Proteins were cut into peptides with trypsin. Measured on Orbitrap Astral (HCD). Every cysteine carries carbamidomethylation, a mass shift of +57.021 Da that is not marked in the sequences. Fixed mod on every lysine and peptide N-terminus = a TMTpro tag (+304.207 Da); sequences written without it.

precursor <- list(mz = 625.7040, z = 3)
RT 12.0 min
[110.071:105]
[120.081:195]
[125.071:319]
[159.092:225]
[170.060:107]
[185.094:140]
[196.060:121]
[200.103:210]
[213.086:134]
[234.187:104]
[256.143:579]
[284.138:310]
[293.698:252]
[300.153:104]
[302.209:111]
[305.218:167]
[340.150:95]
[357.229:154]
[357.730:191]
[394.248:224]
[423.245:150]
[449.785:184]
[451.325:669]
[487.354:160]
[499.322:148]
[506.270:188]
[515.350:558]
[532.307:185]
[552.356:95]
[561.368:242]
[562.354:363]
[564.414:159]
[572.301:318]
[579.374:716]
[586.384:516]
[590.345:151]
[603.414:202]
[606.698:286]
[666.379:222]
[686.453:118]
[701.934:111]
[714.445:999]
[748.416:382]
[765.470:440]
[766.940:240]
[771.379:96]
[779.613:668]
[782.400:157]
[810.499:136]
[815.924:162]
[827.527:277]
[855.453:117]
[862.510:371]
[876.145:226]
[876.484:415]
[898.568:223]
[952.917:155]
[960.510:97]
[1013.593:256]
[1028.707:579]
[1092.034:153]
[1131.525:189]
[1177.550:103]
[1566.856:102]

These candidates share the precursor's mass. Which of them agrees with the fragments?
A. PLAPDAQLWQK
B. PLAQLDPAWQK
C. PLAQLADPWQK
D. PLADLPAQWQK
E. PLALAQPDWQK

Option C, PLAQLADPWQK.

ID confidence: 99%
Annotated peaks:
451.33,y1
579.37,y2
765.47,y3
862.51,y4
515.35,b2
586.38,b3
714.45,b4
827.53,b5
898.57,b6
1013.59,b7
561.37,y2-H2O
562.35,y2-NH3
423.25,y4-NH3 2+
960.51,y5-NH3
810.50,b5-NH3
487.35,a2
686.45,a4
300.15,internal-LAD
159.09,imm W